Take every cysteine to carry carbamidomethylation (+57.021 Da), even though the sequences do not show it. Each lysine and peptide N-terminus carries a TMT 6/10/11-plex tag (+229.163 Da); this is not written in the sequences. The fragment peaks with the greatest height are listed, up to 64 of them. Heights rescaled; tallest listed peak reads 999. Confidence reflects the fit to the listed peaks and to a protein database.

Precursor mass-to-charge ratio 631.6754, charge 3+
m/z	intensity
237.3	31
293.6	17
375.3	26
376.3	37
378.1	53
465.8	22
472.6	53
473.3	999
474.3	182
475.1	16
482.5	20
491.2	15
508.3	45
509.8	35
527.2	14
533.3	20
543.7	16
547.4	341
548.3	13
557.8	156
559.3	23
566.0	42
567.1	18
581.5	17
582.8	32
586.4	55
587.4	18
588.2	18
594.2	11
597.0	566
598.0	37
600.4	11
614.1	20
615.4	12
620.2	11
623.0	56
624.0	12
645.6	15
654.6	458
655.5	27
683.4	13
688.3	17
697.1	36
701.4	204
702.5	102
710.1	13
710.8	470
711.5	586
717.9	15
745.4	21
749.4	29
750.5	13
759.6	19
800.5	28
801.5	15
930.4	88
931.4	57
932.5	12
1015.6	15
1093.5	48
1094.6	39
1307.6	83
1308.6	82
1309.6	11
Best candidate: AEEWGQYVDLPK (confidence 0.99)
PTMs: only the fixed ones
Bonds covered: 8 of 11
Specificity: one end was not made by the enzyme
Residues whose order the peaks leave open: A1-E3, G5-Q6
Fragment ions:
- 237.3: y2 2+
- 376.3: y1
- 465.8: b6 2+
- 473.3: y2
- 474.3: y2 isotope
- 547.4: b7 2+
- 559.3: b3
- 586.4: y3
- 587.4: y3 isotope
- 597.0: b8 2+
- 654.6: b9 2+
- 701.4: y4
- 702.5: y4 isotope
- 710.8: b10 2+
- 745.4: b4
- 800.5: y5
- 801.5: y5 isotope
- 930.4: b6
- 931.4: b6 isotope
- 1093.5: b7
- 1094.6: b7 isotope
- 1307.6: b9
- 1308.6: b9 isotope

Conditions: Sample: Rattus norvegicus. The protein sample was treated with trypsin for digestion. Instrument: Orbitrap Fusion Lumos, CID. Fragment m/z values are accurate only to about 0.5.